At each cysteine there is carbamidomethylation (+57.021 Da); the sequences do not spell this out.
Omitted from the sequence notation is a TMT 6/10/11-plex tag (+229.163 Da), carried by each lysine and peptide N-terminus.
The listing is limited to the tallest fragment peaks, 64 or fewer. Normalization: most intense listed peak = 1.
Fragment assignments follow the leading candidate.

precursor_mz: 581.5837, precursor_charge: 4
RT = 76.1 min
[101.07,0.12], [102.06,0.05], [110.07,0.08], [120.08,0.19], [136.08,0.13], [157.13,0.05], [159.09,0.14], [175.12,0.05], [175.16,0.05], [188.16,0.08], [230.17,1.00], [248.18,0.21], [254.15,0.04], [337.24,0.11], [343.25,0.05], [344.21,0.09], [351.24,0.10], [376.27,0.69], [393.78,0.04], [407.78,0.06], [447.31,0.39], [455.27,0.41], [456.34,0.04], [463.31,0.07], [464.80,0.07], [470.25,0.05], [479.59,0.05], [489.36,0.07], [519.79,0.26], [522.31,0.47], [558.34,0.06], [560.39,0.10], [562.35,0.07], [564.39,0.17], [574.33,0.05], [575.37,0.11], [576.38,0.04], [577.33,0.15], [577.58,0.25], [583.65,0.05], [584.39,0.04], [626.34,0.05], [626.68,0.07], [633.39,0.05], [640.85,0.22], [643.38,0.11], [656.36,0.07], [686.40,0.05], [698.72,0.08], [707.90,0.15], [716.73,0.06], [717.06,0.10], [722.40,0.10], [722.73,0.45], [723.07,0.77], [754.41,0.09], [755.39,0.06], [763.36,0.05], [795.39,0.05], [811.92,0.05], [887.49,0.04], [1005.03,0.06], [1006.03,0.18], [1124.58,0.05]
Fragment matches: none made
Best match: no peptide assigned

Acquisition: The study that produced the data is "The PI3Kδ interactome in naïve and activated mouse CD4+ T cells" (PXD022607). Organism(s): Mus musculus. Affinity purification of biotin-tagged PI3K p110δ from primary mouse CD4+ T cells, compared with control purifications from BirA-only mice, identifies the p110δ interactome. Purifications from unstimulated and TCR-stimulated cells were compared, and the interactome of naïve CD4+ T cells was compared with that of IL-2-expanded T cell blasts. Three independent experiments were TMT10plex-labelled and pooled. Sample conditions: material: CD4+ T cell blasts; extract: streptavidin affinity purification; mixed: p110δ-AviTag vs control pull-down, unstimulated vs TCR-stimulated. Protease: trypsin. Tandem mass spectra were obtained on Q Exactive Plus by means of HCD fragmentation.